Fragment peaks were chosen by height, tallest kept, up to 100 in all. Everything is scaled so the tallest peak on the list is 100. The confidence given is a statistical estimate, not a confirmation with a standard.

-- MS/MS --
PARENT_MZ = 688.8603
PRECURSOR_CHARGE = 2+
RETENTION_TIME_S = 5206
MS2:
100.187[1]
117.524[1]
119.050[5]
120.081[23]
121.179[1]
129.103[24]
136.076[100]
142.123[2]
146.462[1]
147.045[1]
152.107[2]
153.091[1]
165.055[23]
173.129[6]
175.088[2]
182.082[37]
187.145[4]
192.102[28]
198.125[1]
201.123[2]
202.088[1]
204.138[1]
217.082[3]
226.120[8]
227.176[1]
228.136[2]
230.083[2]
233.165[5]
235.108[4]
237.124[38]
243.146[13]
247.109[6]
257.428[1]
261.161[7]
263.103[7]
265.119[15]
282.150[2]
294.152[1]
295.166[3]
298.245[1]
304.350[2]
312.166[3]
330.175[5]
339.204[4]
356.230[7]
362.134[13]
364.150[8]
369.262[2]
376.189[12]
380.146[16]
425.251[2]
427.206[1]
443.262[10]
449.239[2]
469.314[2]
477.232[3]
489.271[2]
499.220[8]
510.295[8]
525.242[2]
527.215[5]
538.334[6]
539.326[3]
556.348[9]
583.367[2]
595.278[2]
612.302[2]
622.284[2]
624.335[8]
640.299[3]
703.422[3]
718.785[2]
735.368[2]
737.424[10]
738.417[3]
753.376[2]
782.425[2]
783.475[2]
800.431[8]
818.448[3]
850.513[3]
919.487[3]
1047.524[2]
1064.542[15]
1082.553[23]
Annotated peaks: 182.082 is y1, 295.166 is y2, 510.295 is y4, 624.335 is y5, 737.424 is y6, 850.513 is y7, 265.119 is b2, 380.146 is b3, 527.215 is b4, 640.299 is b5, 753.376 is b6, 1082.553 is b9, 247.109 is b2-18, 362.134 is b3-18, 622.284 is b5-18, 735.368 is b6-18, 1064.542 is b9-18, 237.124 is a2, 499.220 is a4, 612.302 is a5, 173.129 is int. SI-28, 201.123 is int. SI, 217.082 is int. TD, 227.176 is int. LL, 228.136 is int. LN, 233.165 is int. FL-28, 235.108 is int. DF-28, 243.146 is int. NK, 261.161 is int. FL, 263.103 is int. DF, 312.166 is int. NKS-18, 330.175 is int. NKS, 356.230 is int. LNK, 364.150 is int. TDF, 376.189 is int. DFL, 443.262 is int. LNKS, 469.314 is int. LLNK, 477.232 is int. TDFL, 489.271 is int. DFLL, 120.081 is imm F, 136.076 is imm Y
Ranking:
* YTDFLLNKSIY | 0.99
PTMs: none
Chemical formula: C66H97N13O19
Theoretical neutral mass: 1375.7024 Da
Cleavages seen: 8 of 10
Organism: Homo sapiens
Residues the ladder does not order: Y1-T2, K8-S9

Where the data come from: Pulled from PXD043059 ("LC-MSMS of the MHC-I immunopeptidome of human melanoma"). Taxonomy: Homo sapiens. Sample details: extract: MHC class I immunoprecipitated peptides. No enzymatic digestion preceded the measurement of these peptides. Instrument for these spectra: orbitrap.